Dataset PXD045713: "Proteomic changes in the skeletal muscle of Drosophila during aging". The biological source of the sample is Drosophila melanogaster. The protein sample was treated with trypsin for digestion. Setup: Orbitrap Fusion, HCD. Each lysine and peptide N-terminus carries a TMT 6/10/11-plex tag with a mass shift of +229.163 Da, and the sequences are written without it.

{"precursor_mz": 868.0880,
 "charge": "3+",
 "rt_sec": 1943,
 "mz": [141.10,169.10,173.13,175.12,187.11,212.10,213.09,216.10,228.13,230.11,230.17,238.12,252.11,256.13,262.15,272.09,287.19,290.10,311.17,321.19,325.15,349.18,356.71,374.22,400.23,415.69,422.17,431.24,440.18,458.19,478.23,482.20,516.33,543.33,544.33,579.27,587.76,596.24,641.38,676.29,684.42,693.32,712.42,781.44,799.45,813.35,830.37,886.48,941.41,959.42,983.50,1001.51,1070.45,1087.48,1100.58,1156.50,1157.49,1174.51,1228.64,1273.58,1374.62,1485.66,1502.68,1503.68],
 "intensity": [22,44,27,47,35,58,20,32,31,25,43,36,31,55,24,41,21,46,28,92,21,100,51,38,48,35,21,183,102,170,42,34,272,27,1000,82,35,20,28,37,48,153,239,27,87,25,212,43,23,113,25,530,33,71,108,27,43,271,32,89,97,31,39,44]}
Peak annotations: 175.12 [y1 +R] | 262.15 [y2 +S] | 349.18 [y3 +S] | 478.23 [y4 +E] | 579.27 [y5 +T] | 693.32 [y6 +N] | 830.37 [y7 +H] | 415.69 [y7²⁺] | 959.42 [y8 +E] | 1087.48 [y9 +Q] | 1174.51 [y10 +S] | 587.76 [y10²⁺] | 1273.58 [y11 +V] | 1374.62 [y12 +T] | 1502.68 [y13 +Q] | 287.19 [b1 +G] | 374.22 [b2 +S] | 431.24 [b3 +G] | 544.33 [b4 +L] | 641.38 [b5 +P] | 712.42 [b6 +A] | 799.45 [b7 +S] | 886.48 [b8 +S] | 1001.51 [b9 +D] | 1100.58 [b10 +V] | 1228.64 [b11 +Q] | 676.29 [y6-NH3] | 813.35 [y7-NH3] | 941.41 [y8-H2O] | 1070.45 [y9-NH3] | 1156.50 [y10-H2O] | 1157.49 [y10-NH3] | 1485.66 [y13-NH3] | 781.44 [b7-H2O] | 983.50 [b9-H2O] | 516.33 [a4] | 684.42 [a6] | 141.10 [int. PA-CO] | 169.10 [int. PA] | 187.11 [int. VS] | 212.10 [int. QT-H2O] | 216.10 [int. SQ] | 228.13 [int. VQ] | 230.11 [int. QT] | 238.12 [int. PAS-H2O] | 252.11 [int. HN] | 256.13 [int. PAS] | 272.09 [int. SSD-H2O] | 290.10 [int. SSD] | 458.19 [int. PASSD] | 482.20 [int. SQEH] | 230.17 [intact tag] | 1503.68 [y13 isotope]
ID: GSGLPASSDVQTVSQEHNTESSR (confidence 99%)
PTMs: only the fixed ones; Formula: C102[13C]4H173N32[15N]O43; Calculated monoisotopic mass: 2601.2470 Da; Matched intensity: 92%; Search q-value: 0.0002; Stretches of unproven order: none